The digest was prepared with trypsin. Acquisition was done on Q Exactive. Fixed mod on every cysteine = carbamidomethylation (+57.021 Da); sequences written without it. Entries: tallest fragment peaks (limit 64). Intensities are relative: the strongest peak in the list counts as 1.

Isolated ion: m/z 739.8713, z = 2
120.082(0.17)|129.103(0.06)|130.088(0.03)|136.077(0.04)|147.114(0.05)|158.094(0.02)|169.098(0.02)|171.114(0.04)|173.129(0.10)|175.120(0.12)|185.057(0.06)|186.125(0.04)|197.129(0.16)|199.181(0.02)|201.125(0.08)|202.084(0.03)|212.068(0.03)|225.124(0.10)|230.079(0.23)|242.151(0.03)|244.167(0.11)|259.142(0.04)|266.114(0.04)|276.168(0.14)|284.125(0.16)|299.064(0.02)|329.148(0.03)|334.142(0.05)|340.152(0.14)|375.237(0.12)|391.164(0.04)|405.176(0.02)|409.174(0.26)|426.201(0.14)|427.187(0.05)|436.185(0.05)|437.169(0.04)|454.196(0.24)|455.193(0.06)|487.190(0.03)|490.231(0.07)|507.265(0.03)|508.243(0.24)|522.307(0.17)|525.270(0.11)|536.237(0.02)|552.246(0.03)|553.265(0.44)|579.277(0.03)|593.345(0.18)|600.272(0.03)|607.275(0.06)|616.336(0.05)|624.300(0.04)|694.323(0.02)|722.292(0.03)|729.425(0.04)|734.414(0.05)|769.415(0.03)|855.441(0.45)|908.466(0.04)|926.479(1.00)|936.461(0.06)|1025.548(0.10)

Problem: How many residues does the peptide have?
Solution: 13 residues.

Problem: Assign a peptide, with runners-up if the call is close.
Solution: [Gln->pyro-Glu]-QIDNVADFAFVTR [secure, 99%]

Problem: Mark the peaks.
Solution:
926.48 y8
855.44 y7
553.27 b5
454.20 b4
230.08 DN internal
593.35 y5
120.08 F immonium
522.31 y4
197.13 a2
276.17 y2
426.20 a4
340.15 b3
175.12 y1
375.24 y3
525.27 a5
225.12 b2
1025.55 y9
173.13 VT-CO internal
201.13 VT internal
607.28 b6-NH3
334.14 ADF internal
436.19 b4-H2O
908.47 y8-H2O
437.17 b4-NH3
259.14 y2-NH3
171.11 VA internal
624.30 b6
329.15 DNV internal
202.08 DN-CO internal
405.18 ADFA internal
536.24 b5-NH3
158.09 y1-NH3

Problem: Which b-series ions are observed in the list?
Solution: b2, b3, b4, b5 and b6.

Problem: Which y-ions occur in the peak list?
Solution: y1, y2, y3, y4, y5, y7, y8 and y9.